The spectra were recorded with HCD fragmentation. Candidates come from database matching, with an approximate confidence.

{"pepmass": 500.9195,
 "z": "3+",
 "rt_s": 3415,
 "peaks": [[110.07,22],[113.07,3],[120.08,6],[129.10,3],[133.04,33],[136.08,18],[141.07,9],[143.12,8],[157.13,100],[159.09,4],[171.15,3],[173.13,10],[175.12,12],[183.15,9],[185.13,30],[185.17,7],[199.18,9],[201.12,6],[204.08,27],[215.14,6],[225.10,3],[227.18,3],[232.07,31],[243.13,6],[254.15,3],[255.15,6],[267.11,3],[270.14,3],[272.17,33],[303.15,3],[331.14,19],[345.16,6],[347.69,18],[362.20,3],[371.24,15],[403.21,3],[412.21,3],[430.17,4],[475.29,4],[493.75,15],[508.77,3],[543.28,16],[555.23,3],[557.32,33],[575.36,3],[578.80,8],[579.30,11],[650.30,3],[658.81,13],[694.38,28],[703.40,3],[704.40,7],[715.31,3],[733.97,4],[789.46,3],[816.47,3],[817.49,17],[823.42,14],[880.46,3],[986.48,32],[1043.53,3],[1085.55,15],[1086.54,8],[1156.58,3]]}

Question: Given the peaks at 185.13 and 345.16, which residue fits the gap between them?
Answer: Gap 160.03: cysteine (C) with carbamidomethylation, residue mass 160.03.

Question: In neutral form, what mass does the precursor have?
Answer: It comes to 1499.737 Da, via (m/z − 1.00728) × 3.

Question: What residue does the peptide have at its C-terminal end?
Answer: Arginine, written R.

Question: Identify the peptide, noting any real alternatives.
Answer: ALC[+57.0215]AVYEHWVPR, probability 0.99

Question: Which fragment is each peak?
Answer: 110.07 [H immonium]; 133.04 [C(cam) immonium]; 136.08 [Y immonium]; 157.13 [a2]; 159.09 [W immonium]; 175.12 [y1]; 185.13 [b2]; 204.08 [internal-C[+57.0215]A-CO]; 232.07 [internal-C[+57.0215]A]; 255.15 [y2-NH3]; 267.11 [internal-EH]; 272.17 [y2]; 331.14 [internal-C[+57.0215]AV]; 345.16 [b3]; 347.69 [y5(2+)]; 371.24 [y3]; 403.21 [y6-H2O(2+)]; 412.21 [y6(2+)]; 430.17 [internal-YEH]; 493.75 [y7(2+)]; 543.28 [y8(2+)]; 557.32 [y4]; 578.80 [y9(2+)]; 579.30 [y9(2+) isotope]; 650.30 [y10-NH3(2+)]; 658.81 [y10(2+)]; 694.38 [y5]; 823.42 [y6]; 986.48 [y7]; 1085.55 [y8]; 1156.58 [y9]